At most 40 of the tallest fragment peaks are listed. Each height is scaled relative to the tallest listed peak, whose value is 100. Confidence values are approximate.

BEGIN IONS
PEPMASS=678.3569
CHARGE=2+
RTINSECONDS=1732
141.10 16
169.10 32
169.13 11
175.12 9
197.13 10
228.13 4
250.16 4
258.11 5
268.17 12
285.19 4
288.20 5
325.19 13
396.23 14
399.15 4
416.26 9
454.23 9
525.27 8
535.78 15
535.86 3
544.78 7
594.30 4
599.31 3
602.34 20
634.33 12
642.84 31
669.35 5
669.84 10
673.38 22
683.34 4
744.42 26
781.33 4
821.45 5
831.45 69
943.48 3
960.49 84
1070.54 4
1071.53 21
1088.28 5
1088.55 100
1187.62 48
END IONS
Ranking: {"APVQESAAWQLR": "very high, 99%"}
Mods: none; Molecular formula: C60H94N18O18; Calculated monoisotopic mass: 1354.6993 Da; Protein: dTDP-glucose 4,6-dehydratase (rffG1, A0A0D8FY04); Species: Ferrimicrobium acidiphilum; Observed mass: 1354.699 Da; Residues the ladder does not order: none
Annotated peaks: a2 (141.10) | b2 (169.10) | internal PV-28 (169.13) | y1 (175.12) | internal PV (197.13) | b3-18 (250.16) | internal QE (258.11) | b3 (268.17) | y2 (288.20) | internal PVQ (325.19) | b4 (396.23) | y3 (416.26) | internal PVQE (454.23) | b5 (525.27) | y9-18(2+) (535.78) | y9(2+) (544.78) | y4 (602.34) | y11-17(2+) (634.33) | y11(2+) (642.84) | precursor-18(2+) (669.35) | precursor-17(2+) (669.84) | y5 (673.38) | b7 (683.34) | y6 (744.42) | y7 (831.45) | y8-17 (943.48) | y8 (960.49) | y9-18 (1070.54) | y9-17 (1071.53) | y9 (1088.55) | y10 (1187.62)

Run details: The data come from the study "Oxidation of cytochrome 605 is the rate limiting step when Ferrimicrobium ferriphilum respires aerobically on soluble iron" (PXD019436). Sample from Ferrimicrobium acidiphilum DSM 19497. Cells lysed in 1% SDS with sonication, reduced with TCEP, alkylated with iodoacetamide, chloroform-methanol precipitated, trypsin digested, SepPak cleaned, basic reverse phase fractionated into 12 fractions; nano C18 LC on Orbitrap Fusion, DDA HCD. Experimental condition: strain: DSM 19497; material: cells. Proteins were cut into peptides with trypsin. Fragment spectra were generated by HCD and measured on Orbitrap Fusion.